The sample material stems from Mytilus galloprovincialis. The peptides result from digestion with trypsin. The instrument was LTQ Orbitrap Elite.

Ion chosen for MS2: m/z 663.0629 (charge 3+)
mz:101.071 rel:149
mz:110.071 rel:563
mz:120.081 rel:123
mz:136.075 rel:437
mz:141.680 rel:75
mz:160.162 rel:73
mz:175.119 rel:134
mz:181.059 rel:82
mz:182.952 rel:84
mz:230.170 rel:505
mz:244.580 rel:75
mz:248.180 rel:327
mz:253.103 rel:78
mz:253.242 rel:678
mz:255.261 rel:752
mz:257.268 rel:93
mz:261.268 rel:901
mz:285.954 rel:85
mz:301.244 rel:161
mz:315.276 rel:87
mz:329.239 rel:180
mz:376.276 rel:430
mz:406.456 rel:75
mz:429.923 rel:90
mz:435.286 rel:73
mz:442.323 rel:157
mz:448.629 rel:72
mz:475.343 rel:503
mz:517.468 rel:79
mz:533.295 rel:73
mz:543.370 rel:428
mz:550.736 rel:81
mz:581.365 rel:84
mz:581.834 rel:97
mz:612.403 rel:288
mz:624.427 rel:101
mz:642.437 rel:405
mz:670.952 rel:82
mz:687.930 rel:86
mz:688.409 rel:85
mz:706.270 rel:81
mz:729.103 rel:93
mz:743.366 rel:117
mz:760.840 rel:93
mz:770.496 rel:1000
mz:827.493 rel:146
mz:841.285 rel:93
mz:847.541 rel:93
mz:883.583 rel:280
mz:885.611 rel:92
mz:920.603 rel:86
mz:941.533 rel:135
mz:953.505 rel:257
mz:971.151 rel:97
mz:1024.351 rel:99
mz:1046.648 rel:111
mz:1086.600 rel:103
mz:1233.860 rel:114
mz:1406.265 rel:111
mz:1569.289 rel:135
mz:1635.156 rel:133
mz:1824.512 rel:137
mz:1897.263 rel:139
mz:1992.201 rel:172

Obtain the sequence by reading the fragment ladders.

The precursor appears at m/z 663.0629 with charge 3+; its neutral mass is 1986.167 Da.

We read the y series from the C-terminus, starting from water plus a proton (19.018):
y1 376.276: +357.258 = K(+229.16)
y2 475.343: +99.067 = V
y3 612.403: +137.060 = H
y5 827.493: +215.090 = a gap (could be N + T, or Q + S, in either order)
y6 941.533: +114.040 = N
The gap from the last y ion to the whole peptide (MH+) is 1045.64, which corresponds to a gap of unknown composition

b ladder, read from the N-terminal end, beginning with a proton (1.007):
b1 329.239: +328.232 = V with the terminal +229.16
b2 442.323: +113.084 = L/I
b3 543.370: +101.047 = T
b4 642.437: +99.067 = V
b5 770.496: +128.059 = Q
b6 883.583: +113.087 = L/I
b7 1046.648: +163.065 = Y

Putting the steps together: [TMT6plex]-VLTVQLYN{215.090}HVK[TMT6plex]. This is not a full sequence. L = Leu or Ile.

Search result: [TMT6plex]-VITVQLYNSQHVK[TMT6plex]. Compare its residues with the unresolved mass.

Gap 215.090 -> SQ (215.091)
Whole peptide: calculated 1986.167 Da, measured 1986.167.

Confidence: 0.99
Assignments:
101.071,imm Q
110.071,imm H
136.075,imm Y
230.170,whole tag
301.244,a1
329.239,b1
376.276,y1
442.323,b2
475.343,y2
543.370,b3
612.403,y3
624.427,b4-H2O
642.437,b4
770.496,b5
827.493,y5
883.583,b6
941.533,y6
1046.648,b7
1086.600,y7-H2O